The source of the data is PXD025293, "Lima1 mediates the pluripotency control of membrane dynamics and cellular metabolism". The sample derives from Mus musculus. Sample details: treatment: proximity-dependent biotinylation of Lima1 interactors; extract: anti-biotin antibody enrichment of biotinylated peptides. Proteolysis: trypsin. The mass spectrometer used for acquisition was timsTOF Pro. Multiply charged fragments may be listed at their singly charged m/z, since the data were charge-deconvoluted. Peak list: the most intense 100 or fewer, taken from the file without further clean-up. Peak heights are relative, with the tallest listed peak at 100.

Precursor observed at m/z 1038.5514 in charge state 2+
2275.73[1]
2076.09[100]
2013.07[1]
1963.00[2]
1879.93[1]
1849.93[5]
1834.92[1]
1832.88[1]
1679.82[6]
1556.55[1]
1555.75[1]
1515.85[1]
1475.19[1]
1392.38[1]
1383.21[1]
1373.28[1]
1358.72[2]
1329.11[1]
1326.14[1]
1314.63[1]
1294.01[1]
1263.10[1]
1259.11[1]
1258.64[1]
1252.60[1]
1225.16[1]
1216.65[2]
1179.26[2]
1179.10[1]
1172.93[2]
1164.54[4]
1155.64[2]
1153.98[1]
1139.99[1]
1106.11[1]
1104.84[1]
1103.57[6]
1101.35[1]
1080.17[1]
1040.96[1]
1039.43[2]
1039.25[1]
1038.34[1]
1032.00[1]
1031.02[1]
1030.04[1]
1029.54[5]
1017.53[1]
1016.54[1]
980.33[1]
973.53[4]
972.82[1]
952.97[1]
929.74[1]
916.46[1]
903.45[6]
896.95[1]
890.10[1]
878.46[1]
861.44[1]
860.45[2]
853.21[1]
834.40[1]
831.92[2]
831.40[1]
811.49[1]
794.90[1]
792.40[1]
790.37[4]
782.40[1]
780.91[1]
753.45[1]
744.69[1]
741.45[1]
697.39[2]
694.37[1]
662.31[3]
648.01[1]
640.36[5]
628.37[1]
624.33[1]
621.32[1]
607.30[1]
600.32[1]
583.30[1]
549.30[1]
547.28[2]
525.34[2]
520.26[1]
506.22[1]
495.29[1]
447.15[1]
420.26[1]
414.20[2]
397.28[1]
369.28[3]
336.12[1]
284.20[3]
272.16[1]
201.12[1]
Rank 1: LIGIQDGYLSLLQDSGEVR [near certain, 99%]
Mods: none; Formula: C91H150N24O31; Precursor error: -0.8 ppm; Share of listed intensity explained: 69%; Bonds covered: 14 of 18; Taxon: Mus musculus; Neutral mass: 2075.088 Da; Cleavage: one end was not made by the enzyme
Assignments: y5 (547.28), y6 (662.31), y7 (790.37), y8 (903.45), y9 (1016.54), y10 (1103.57), y11 (1216.65), y15 (1679.82), y16++ (896.95), y17 (1849.93), y18 (1963.00), b3 (284.20), b4 (397.28), b5 (525.34), b6 (640.36), b7 (697.39), b8 (860.45), b9 (973.53), y11-NH3++ (600.32), y15-H2O++ (831.40), y17-NH3 (1832.88), y17-H2O++ (916.46), b11-H2O (1155.64), a4 (369.28), prec-H2O++ (1029.54), prec (2076.09), int DGY (336.12), prec-H2O++ M+1 (1030.04)